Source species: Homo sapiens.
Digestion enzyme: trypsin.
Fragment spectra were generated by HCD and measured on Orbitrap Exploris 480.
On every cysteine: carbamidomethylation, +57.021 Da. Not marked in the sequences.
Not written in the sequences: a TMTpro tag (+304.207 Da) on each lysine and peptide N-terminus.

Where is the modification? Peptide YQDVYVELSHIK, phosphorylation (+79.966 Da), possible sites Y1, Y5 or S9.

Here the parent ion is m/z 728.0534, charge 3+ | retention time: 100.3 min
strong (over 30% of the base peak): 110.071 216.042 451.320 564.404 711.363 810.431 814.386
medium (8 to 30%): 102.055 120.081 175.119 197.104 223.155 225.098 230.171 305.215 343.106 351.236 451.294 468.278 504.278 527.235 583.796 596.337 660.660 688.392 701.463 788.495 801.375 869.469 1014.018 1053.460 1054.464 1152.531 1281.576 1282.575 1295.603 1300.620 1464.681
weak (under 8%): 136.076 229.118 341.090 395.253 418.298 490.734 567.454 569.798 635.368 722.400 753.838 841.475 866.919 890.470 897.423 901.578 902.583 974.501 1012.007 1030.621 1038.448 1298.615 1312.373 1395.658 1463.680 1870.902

When tested against b1 at 468.278, b3 at 711.363 and b4 at 810.431, the placement at Y5 holds and the placement at Y1 does not. Ion(s) y4 at 788.495, b5 at 1053.460 and b6 at 1152.531: match for Y5, no match for S9. Y5 is the site: YQDVY[Phospho]VELSHIK.

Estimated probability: 99%
Fragment assignments: imm E = 102.055 | imm H = 110.071 | imm Y = 136.076 | SH-CO internal = 197.104 | imm Y(ph) = 216.042 | SH internal = 225.098 | VE internal = 229.118 | intact tag = 305.215 | VY[Phospho] internal = 343.106 | y3++ = 351.236 | y5++ = 451.294 | y1 = 451.320 | b1 = 468.278 | y2 = 564.404 | b2 = 596.337 | y3 = 701.463 | b3 = 711.363 | y4 = 788.495 | b4 = 810.431 | y5 = 901.578 | y5 iso1 = 902.583 | y6 = 1030.621 | b5 = 1053.460 | b5 iso1 = 1054.464 | b6 = 1152.531 | b7 = 1281.576 | b9-H2O = 1463.680 | b9-H2O iso1 = 1464.681